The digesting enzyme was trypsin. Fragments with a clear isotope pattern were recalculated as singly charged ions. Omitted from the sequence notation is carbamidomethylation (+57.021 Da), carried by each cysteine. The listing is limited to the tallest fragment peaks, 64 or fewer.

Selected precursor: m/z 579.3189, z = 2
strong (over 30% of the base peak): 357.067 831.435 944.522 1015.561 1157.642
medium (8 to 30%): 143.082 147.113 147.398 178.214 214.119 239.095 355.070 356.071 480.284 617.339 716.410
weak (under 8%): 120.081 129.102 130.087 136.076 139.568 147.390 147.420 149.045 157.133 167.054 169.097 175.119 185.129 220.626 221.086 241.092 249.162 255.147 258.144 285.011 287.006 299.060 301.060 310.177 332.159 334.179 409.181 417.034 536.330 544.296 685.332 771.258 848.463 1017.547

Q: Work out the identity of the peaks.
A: 147.113 is y1+, 310.177 is y2+, 480.284 is y4+, 617.339 is y5+, 716.410 is y6+, 831.435 is y7+, 944.522 is y8+, 1015.561 is y9+, 143.082 is b2+, 214.119 is b3+, 848.463 is b9+, 129.102 is y1-H2O+, 130.087 is y1-NH3+, 157.133 is internal AL-CO, 185.129 is internal AL, 334.179 is internal GLY, 409.181 is internal DVHG, 136.076 is Y immonium

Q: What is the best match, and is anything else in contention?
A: AAALDVHGLYK (prob. 99%)

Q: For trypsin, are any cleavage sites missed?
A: No site was missed.

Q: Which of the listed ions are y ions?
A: y1, y2, y4, y5, y6, y7, y8 and y9.

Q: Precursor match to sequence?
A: Computed m/z 579.3193, giving -0.7 ppm error.

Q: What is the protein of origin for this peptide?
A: Vacuolar protein sorting-associated protein 13 (LOC113507727, A0A7E5X254, Trichoplusia ni), residues 685 to 695.